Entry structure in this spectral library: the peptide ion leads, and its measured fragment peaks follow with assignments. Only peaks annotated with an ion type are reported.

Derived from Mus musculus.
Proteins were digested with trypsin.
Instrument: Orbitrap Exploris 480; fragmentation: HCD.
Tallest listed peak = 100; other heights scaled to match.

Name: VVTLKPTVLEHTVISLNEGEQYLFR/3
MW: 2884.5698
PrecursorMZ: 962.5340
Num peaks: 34
110.071 33 imm(H)
171.149 38 a2
175.119 15 y1
199.144 35 b2
242.186 18 int. LK
282.182 28 b3-H2O
300.192 49 b3
395.266 29 b4-H2O
413.276 14 b4
609.368 27 b11^2
650.886 37 b12-H2O^2
659.891 72 b12^2
700.421 50 b13-H2O^2
709.425 45 b13^2
765.968 45 b14^2
800.479 26 b15-H2O^2
809.483 21 b15^2
857.017 13 b16-H2O^2
912.458 35 y7
956.530 31 parent-H2O^3
956.862 70 parent-NH3^3
1041.503 21 y8
1080.665 22 b10
1155.546 64 y9
1164.114 22 y20-H2O^2
1164.607 35 y20-NH3^2
1173.110 100 y20^2
1237.160 21 y21^2
1268.631 35 y10
1344.230 23 y23^2
1355.661 95 y11
1468.745 67 y12
1567.814 31 y13
1668.873 22 y14
Match confidence: 99%

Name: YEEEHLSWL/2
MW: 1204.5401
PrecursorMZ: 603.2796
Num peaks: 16
110.071 17 imm(H)
132.102 20 y1
136.076 100 imm(Y)
159.092 42 imm(W)
246.125 8 int. SW-CO
265.119 27 a2
274.119 6 int. SW
293.114 12 b2
318.181 8 y2
396.151 8 int. EEH
509.236 7 int. EEHL
688.260 7 b5
801.338 13 b6
870.364 10 b7-H2O
888.372 23 b7
913.443 10 y7
Match confidence: 99%

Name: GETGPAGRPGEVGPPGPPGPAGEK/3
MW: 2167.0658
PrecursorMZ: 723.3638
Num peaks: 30
127.086 13 int. GP-CO
129.102 10 y1-H2O
155.081 13 int. GP
159.077 26 a2
187.071 36 b2
288.119 9 b3
327.129 11 b4-H2O
376.701 12 y8^2
453.738 11 y10^2
502.264 100 y11^2
530.774 13 y12^2
574.275 7 b13-H2O^2
583.281 7 b13^2
655.337 18 y7
717.691 10 parent-NH3^3
726.346 7 b8
752.394 37 y8
809.416 24 y9
823.404 8 b9
828.429 24 y18^2
863.941 10 y19^2
906.467 87 y10
912.474 75 y20^2
940.984 50 y21^2
991.503 30 y22^2
1003.523 16 y11
1009.459 10 b11
1060.541 17 y12
1108.536 13 b12
1165.561 39 b13
Match confidence: 99%

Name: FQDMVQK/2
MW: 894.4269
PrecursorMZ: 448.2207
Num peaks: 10
120.081 100 imm(F)
129.103 26 y1-H2O
130.086 10 y1-NH3
147.113 23 y1
258.145 11 y2-NH3
275.171 11 y2
276.135 7 b2
620.310 31 y5
731.341 20 y6-NH3
748.366 15 y6
Match confidence: 99%